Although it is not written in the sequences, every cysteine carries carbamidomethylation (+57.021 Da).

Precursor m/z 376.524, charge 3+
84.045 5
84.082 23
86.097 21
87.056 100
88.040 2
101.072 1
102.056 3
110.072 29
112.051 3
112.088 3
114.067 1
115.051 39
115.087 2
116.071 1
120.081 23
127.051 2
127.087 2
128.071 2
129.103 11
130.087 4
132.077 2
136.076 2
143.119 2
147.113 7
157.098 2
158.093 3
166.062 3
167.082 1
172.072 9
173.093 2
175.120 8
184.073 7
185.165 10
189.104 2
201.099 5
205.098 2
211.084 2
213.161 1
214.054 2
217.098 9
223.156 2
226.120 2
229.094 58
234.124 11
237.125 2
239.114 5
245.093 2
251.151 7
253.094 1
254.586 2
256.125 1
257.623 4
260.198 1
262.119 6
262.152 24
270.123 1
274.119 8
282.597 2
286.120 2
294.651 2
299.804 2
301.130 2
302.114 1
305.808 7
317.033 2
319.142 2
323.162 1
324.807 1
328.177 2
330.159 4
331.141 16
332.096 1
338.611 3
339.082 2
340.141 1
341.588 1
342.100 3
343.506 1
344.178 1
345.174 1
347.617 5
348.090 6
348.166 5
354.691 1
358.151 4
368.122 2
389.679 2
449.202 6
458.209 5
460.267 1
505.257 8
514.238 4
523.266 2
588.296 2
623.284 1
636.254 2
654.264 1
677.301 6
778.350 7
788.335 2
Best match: VLHTYHDSR
Est. probability: 0.99
Chemical formula: C49H74N16O15
Monoisotopic mass: 1126.5520 Da
Share of listed intensity explained: 23%
Bonds covered: 6 of 8
Precursor neutral mass: 1126.550 Da
Assigned peaks: H immonium (110.072) | y2+ (262.152) | L/I immonium (86.097) | a2+ (185.165) | y1+ (175.120) | y6+ (778.350) | y7+++ (305.808) | y7-H2O++ (449.202) | y5+ (677.301) | y7++ (458.209) | y4++ (257.623) | y4+ (514.238) | R-NH3 immonium (112.088) | y1-NH3+ (158.093) | y6++ (389.679) | Y immonium (136.076) | D immonium (88.040) | b2+ (213.161)

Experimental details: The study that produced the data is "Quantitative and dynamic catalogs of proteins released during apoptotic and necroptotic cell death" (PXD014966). The sample derives from Homo sapiens. The sample: time: 7 h; method: label-free. The protease here was trypsin. Ion dissociation was performed by HCD.